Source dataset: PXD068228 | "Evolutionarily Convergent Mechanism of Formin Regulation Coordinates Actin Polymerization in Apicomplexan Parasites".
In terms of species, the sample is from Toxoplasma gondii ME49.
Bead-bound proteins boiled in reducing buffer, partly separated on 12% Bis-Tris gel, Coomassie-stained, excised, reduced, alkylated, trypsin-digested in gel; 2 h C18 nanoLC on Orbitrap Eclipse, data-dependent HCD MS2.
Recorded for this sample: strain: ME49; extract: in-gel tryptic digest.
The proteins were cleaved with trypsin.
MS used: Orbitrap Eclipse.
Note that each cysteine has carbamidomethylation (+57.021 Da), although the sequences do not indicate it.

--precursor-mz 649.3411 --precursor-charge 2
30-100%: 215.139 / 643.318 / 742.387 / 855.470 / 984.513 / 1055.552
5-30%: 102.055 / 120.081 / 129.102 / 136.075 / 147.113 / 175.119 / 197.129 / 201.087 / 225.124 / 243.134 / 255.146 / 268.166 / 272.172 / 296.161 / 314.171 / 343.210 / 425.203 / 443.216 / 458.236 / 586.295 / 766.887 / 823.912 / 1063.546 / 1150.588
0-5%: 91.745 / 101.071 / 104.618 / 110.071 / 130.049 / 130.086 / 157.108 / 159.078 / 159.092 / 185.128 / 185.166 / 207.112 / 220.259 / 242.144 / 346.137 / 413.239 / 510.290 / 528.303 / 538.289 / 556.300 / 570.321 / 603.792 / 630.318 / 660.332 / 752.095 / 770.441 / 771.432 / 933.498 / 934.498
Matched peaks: immonium Q = 101.071; a(1) = 102.055; y(1)-H2O = 157.108; y(1) = 175.119; internal LA = 185.128; internal AE = 201.087; a(2) = 215.139; b(2)-H2O = 225.124; b(2) = 243.134; y(2)-NH3 = 255.146; y(2) = 272.172; b(3)-H2O = 296.161; b(3) = 314.171; y(3) = 343.210; internal AEIV = 413.239; b(4)-H2O = 425.203; b(4) = 443.216; y(4) = 458.236; a(5) = 528.303; b(5)-H2O = 538.289; b(5) = 556.300; y(5) = 586.295; y(6) = 643.318; y(7) = 742.387; y(8) = 855.470; y(9) = 984.513; y(10) = 1055.552
First choice: ELAEIVGQDAPR
Match probability: 99%
Molecular formula: C55H92N16O20
Monoisotopic mass: 1296.6674 Da
Share of listed intensity explained: 78%
Backbone bonds with an ion: 10 of 11
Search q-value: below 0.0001
Protein: Apicomplexan specific, related protein (TGME49_223790, S8G5H2)
Precursor neutral mass: 1296.668 Da